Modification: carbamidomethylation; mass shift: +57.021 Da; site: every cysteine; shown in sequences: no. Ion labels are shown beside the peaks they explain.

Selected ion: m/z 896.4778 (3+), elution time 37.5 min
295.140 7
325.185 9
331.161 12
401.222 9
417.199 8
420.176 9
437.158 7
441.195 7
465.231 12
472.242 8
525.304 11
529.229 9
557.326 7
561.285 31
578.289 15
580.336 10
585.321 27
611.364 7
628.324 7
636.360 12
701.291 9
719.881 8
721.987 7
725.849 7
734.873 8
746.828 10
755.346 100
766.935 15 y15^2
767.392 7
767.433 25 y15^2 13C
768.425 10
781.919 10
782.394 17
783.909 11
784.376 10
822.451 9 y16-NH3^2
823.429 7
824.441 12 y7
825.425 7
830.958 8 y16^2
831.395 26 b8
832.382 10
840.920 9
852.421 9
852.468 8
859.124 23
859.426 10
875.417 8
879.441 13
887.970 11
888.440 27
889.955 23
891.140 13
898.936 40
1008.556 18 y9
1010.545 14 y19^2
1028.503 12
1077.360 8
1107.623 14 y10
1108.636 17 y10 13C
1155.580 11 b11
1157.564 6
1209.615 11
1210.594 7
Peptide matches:
1. IPGNGTQYPVQPGASIVIAQNAINHK | probable, 90%
PTMs: none; Elemental formula: C119H191N35O36; Calculated mass: 2686.4191 Da; Explained intensity: 20%; Order taken from the database: I1-Q7, P9-V10, P12-I16, I18-A19, Q20-K26

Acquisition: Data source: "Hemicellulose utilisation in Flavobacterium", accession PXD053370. Taxonomy: Flavobacterium sp. F52. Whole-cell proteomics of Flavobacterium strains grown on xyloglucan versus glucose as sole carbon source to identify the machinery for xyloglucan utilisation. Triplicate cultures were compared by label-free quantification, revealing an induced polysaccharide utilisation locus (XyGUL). The proteins had been digested by trypsin. Data were collected on Orbitrap Fusion.